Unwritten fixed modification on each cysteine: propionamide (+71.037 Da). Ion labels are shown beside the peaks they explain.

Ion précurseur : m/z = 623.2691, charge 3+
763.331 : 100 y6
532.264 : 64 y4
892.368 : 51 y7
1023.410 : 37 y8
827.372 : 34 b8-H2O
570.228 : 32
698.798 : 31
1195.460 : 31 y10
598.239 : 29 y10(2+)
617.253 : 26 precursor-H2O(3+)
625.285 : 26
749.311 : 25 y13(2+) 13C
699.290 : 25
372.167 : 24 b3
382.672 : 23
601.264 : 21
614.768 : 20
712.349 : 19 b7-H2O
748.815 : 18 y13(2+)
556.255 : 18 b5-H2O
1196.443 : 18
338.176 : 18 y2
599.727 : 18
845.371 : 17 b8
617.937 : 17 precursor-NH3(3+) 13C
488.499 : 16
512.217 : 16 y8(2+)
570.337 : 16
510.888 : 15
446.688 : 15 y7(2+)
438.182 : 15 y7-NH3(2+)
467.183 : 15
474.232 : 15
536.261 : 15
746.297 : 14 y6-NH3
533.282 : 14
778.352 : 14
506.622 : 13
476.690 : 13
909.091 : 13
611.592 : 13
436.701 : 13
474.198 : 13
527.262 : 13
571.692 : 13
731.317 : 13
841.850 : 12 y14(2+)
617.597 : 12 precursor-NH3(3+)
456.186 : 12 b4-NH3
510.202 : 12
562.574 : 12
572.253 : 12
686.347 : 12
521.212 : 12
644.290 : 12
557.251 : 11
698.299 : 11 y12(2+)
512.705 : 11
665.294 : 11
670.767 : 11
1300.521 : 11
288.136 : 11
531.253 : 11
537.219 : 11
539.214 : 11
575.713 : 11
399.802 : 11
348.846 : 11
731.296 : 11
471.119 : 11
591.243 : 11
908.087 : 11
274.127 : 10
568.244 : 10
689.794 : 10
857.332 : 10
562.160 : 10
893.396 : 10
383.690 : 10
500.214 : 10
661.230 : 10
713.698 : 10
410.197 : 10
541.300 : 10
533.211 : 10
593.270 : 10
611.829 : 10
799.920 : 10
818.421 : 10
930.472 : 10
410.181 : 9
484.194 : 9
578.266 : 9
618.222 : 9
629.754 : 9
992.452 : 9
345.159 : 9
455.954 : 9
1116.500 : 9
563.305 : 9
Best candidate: QGWTTVGDMEGCGHYR (high)
Modified residues: only the fixed ones; Calculated monoisotopic mass: 1866.7778 Da; Mass error: +4.1 ppm; Matched intensity: 40%; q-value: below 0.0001; Order not shown by the fragments: Q1-G2, T5-V6, G7-D8, G11-C12, G13-H14, Y15-R16

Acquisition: The specimen is from Homo sapiens. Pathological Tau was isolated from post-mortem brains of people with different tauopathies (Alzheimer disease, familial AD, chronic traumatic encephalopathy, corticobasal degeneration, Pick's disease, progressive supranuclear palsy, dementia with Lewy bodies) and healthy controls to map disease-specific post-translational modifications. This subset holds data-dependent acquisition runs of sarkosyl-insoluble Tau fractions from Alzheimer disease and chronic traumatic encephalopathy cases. Recorded for this sample: material: cerebral cortex; clinical group: Alzheimer disease; extract: sarkosyl-insoluble fraction. Digest: trypsin. Acquired on timsTOF Pro.